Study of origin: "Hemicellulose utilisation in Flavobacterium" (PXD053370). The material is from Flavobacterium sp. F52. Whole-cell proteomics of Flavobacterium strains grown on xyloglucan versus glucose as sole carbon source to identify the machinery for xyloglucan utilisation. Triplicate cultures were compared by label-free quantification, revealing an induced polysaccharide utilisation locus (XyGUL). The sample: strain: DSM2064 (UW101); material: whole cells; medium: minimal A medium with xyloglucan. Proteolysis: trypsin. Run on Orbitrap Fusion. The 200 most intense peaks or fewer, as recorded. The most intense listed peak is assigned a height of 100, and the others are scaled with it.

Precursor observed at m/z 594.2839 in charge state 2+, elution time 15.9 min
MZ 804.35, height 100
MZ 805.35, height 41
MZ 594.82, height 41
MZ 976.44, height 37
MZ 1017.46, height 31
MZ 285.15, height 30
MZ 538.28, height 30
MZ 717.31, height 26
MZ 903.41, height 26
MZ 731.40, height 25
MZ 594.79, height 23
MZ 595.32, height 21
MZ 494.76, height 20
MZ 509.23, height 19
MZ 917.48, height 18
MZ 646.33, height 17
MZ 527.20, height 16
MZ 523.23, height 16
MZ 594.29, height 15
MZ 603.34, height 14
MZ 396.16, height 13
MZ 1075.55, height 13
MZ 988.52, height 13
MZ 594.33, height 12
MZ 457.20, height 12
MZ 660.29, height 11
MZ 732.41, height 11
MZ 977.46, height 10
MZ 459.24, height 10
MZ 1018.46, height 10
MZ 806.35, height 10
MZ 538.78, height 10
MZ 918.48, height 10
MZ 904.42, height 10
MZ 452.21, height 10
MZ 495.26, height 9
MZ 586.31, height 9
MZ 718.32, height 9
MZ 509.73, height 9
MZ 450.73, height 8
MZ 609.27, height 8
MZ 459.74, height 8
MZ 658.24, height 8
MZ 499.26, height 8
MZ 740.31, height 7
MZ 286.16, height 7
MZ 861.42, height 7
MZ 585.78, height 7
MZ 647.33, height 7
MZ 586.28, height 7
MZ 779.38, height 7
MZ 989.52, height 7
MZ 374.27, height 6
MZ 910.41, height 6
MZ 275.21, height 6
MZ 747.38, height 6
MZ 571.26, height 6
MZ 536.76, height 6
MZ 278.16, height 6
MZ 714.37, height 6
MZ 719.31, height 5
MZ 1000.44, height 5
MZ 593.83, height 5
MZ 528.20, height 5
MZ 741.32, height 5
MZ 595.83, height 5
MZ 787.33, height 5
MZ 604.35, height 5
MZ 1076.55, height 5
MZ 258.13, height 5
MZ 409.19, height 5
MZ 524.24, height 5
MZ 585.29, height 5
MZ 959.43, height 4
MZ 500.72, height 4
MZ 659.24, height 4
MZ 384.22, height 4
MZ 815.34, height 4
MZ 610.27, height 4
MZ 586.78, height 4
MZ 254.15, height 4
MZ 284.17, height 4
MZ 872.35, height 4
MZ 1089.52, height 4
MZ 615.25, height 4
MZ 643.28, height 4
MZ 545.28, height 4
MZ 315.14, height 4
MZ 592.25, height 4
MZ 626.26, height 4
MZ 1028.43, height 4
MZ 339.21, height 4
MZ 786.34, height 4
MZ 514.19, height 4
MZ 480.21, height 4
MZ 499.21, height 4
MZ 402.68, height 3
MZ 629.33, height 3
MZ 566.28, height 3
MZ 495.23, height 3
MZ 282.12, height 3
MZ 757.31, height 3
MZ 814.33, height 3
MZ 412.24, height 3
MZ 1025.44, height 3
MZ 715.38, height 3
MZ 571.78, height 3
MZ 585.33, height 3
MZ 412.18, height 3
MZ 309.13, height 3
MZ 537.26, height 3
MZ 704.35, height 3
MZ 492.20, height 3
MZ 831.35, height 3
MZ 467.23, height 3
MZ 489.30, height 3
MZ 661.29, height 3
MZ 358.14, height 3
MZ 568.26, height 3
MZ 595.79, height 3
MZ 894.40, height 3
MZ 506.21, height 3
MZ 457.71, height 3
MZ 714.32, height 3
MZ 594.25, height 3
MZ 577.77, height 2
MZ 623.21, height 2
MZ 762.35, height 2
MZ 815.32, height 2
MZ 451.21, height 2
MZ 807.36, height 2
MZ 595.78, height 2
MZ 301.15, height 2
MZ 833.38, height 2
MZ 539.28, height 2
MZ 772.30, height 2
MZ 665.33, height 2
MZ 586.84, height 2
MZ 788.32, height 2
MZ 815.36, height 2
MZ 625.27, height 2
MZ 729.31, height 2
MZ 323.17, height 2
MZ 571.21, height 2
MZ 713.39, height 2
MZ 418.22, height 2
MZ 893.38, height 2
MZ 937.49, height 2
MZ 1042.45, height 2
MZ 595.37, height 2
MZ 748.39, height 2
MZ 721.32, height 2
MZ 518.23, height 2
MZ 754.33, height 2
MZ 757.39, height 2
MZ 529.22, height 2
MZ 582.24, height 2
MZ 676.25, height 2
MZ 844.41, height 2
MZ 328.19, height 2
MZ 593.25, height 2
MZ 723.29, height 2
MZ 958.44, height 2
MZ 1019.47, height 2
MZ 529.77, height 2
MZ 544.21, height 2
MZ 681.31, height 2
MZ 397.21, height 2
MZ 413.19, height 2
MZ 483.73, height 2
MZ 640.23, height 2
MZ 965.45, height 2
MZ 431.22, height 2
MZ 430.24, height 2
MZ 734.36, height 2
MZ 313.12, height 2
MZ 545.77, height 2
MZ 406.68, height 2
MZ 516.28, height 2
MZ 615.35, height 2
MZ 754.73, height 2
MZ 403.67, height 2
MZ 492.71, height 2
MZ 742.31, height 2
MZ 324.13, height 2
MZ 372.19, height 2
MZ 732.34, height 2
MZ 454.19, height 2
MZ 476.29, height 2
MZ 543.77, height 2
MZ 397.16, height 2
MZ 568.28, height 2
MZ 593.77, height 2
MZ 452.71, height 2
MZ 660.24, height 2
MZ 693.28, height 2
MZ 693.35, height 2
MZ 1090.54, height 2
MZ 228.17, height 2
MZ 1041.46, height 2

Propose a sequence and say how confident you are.
GINVSGHNMMK - 99%

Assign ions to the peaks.
409.19 [y3], 523.23 [y4], 660.29 [y5], 717.31 [y6], 804.35 [y7], 402.68 [y7^2+], 903.41 [y8], 452.21 [y8^2+], 1017.46 [y9], 509.23 [y9^2+], 285.15 [b3], 384.22 [b4], 665.33 [b7], 779.38 [b8], 910.41 [b9], 1041.46 [b10], 506.21 [y4-17], 786.34 [y7-18], 787.33 [y7-17], 1000.44 [y9-17], 500.72 [y9-17^2+], 762.35 [b8-17], 893.38 [b9-17], 585.78 [precursor-17^2+], 594.29 [precursor^2+], 282.12 [internal-SGH], 301.15 [internal-NVS], 309.13 [internal-GHN], 396.16 [internal-SGHN], 286.16 [b3 isotope], 452.71 [y8^2+ isotope], 509.73 [y9^2+ isotope], 524.24 [y4 isotope], 586.28 [precursor-17^2+ isotope], 586.78 [precursor-17^2+ 2nd isotope], 661.29 [y5 isotope], 718.32 [y6 isotope], 805.35 [y7 isotope], 806.35 [y7 2nd isotope], 1018.46 [y9 isotope], 1019.47 [y9 2nd isotope]
Looks chimeric with: LSAWQNDVKK [z=2] - 275.21 [y2], 374.27 [y3], 489.30 [y4], 603.34 [y5], 731.40 [y6], 815.36 [b7], 917.48 [y7], 988.52 [y8], 1075.55 [y9]